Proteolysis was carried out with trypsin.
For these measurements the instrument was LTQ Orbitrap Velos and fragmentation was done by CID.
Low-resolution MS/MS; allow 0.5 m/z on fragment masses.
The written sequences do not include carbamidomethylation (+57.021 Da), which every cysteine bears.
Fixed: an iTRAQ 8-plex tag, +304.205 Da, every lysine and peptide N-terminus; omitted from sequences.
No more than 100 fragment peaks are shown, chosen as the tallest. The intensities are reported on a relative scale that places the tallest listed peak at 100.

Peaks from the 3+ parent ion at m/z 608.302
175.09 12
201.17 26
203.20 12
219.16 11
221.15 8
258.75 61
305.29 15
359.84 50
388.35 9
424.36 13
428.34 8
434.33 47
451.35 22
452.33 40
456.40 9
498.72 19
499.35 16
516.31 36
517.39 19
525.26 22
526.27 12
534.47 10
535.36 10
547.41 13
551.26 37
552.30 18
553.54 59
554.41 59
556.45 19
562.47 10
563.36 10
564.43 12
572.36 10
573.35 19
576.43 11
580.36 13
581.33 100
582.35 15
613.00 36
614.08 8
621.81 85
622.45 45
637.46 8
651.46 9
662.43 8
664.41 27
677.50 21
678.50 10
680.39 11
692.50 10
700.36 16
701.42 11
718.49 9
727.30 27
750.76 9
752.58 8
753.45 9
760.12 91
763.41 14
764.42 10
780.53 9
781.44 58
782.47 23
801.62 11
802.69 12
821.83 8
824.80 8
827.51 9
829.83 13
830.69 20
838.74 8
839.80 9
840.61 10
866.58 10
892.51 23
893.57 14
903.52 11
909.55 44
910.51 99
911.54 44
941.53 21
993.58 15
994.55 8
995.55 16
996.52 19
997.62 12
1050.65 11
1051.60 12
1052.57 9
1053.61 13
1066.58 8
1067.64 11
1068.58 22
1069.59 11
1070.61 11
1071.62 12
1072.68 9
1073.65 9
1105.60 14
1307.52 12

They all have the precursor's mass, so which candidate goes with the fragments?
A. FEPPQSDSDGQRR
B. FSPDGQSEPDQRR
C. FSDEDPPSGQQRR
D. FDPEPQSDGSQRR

Choice A, FEPPQSDSDGQRR.

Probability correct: 98%
Fragment ions: 581.33 is b2, 621.81 is y11²⁺, 258.75 is y4²⁺, 553.54 is b7²⁺, 359.84 is y6²⁺, 452.33 is b1, 516.31 is y4, 573.35 is y10²⁺, 582.35 is b2 M+1, 1105.60 is b7, 424.36 is a1, 1307.52 is b9, 175.09 is y1, 903.52 is b5, 718.49 is y6, 824.80 is b12²⁺